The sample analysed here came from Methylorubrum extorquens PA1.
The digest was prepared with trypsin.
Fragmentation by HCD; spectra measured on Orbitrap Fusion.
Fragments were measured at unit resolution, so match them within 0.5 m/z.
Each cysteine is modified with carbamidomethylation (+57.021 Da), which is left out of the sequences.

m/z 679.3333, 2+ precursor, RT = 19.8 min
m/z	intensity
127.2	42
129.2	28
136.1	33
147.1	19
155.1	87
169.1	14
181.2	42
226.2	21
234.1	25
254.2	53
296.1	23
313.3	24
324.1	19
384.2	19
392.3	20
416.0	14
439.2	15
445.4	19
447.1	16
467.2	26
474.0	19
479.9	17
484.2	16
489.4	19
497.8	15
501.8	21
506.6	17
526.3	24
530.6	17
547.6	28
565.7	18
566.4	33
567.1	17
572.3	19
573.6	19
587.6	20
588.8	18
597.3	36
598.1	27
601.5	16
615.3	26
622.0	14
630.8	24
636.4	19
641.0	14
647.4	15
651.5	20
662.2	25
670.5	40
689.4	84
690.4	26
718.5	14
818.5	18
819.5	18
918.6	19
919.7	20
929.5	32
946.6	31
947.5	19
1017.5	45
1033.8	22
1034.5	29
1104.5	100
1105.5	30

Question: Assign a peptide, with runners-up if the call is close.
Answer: GPVSAQEPAESASK, 99%

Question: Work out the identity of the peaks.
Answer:
  147.1 y1
  234.1 y2
  392.3 y4
  689.4 y7
  818.5 y8
  946.6 y9
  474.0 y9²⁺
  1017.5 y10
  1104.5 y11
  155.1 b2
  254.2 b3
  129.2 y1-H2O
  127.2 a2
  226.2 a3
  313.3 a4
  384.2 a5
  670.5 prec-H2O²⁺
  690.4 y7 iso1
  947.5 y9 iso1
  1105.5 y11 iso1

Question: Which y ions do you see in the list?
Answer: y1, y2, y4, y7, y8, y9, y10 and y11.